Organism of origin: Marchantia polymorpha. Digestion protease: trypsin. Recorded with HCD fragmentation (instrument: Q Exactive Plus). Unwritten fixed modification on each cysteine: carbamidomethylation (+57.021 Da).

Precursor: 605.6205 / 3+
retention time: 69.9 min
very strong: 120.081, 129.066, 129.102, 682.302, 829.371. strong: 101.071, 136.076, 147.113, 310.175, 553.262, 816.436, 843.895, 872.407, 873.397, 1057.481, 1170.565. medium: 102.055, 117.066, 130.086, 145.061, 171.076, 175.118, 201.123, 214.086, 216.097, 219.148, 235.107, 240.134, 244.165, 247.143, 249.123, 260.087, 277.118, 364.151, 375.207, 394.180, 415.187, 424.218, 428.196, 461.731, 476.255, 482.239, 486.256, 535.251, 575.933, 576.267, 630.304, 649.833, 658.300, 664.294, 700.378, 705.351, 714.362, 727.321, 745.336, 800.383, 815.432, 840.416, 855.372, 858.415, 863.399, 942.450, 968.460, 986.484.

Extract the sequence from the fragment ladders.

The precursor m/z of 605.6205 at charge 3+ translates to a neutral mass of 1813.840 Da.

The y ions, taken from the C-terminus, build up from water plus a proton (19.018):
y1 147.113: +128.095 = K
y2 310.175: +163.062 = Y
y3 424.218: +114.043 = N
y4 553.262: +129.044 = E
y5 682.302: +129.040 = E
y6 829.371: +147.069 = F
y7 942.450: +113.079 = L/I
y8 1057.481: +115.031 = D
y9 1170.565: +113.084 = L/I
From: last y ion; to: whole peptide (MH+); difference: 644.28 = unidentified residues

The b series goes from the N-terminus, and its starting value is a proton (1.007):
b? 129.066: +128.059 = a gap, perhaps Q, or A + G
b? 216.097: +87.031 = S
b? 873.397: +657.300 = unidentified residues
b? 986.484: +113.087 = L/I

Across the two ladders, b 216.097 to the complement of y 1170.565: 429.19 = unidentified residues

Result: (128.059 Da)S(429.19 Da)LDLFEENYK, incomplete where a mass is shown. I and L are not distinguished.

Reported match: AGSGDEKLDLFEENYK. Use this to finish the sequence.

Gap 128.059 -> AG (128.059)
Gap 429.19 -> GDEK (429.186)
Total: 1813.837 Da calculated, 1813.840 Da from the precursor.

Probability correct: 0.99
Marked peaks: {"a2": 101.071, "imm E": 102.055, "int GS-CO": 117.066, "imm F": 120.081, "b2": 129.066, "y1-H2O": 129.102, "y1-NH3": 130.086, "imm Y": 136.076, "int GS": 145.061, "y1": 147.113, "b3": 216.097, "int FE-CO": 249.123, "int SGD": 260.087, "int FE": 277.118, "y2": 310.175, "y6(2+)": 415.187, "y3": 424.218, "b9-H2O(2+)": 428.196, "int DEKL": 486.256, "y4-H2O": 535.251, "y4": 553.262, "y10(2+)": 649.833, "y5-H2O": 664.294, "y5": 682.302, "y11-H2O(2+)": 705.351, "y11(2+)": 714.362, "y13(2+)": 800.383, "y6": 829.371, "y14(2+)": 843.895, "y15-H2O(2+)": 863.399, "y15(2+)": 872.407, "b9": 873.397, "y7": 942.450, "b10-H2O": 968.460, "b10": 986.484, "y8": 1057.481, "y9": 1170.565}
Likely interfering peptide: VFM(ox)PLETPMK, charge 2, m/z 604.81; its peaks: b2 247.143, y3 375.207, b3 394.180, y4 476.255, y7 815.432